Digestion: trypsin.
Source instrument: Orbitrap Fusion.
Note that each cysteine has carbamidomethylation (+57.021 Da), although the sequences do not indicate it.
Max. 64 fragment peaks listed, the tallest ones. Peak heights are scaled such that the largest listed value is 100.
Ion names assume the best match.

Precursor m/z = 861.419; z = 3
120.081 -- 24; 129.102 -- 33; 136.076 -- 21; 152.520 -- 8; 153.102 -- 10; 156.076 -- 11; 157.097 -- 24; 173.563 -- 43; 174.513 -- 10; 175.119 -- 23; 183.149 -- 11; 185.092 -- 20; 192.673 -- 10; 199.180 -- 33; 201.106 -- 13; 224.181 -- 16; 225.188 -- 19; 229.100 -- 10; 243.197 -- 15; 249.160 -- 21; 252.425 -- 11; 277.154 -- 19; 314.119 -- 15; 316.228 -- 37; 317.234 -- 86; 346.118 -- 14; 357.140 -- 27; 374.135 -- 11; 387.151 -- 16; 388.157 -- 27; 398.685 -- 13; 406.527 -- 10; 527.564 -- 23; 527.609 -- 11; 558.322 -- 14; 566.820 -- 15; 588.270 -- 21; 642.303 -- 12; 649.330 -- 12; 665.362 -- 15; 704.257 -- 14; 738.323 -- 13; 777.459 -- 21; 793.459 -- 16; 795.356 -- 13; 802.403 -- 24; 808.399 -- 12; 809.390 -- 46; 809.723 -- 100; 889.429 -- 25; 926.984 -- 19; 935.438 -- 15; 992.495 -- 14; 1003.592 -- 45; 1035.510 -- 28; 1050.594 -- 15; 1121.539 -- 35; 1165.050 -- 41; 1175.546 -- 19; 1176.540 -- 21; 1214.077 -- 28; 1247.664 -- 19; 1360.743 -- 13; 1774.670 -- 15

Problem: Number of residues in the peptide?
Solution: Peptide length = 23 residues.

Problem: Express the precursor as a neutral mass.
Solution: 2581.235 Da; that is (m/z − 1.00728) times 3.

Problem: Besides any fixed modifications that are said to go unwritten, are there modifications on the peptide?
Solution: Modifications to report: none.

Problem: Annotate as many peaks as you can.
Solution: 120.081 [F immonium]; 129.102 [a2]; 157.097 [b2]; 175.119 [y1]; 357.140 [int(PSGD)]; 566.820 [y9++]; 665.362 [y5]; 793.459 [y6]; 809.390 [y21+++]; 809.723 [y21+++ isotope]; 1003.592 [y8]; 1035.510 [y17++]; 1121.539 [y19++]; 1165.050 [y20++]; 1247.664 [y10]; 1360.743 [y11]

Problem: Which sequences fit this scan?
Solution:
1) GVPSGDSMEFNTLDEPIKETFLR, confident, 99%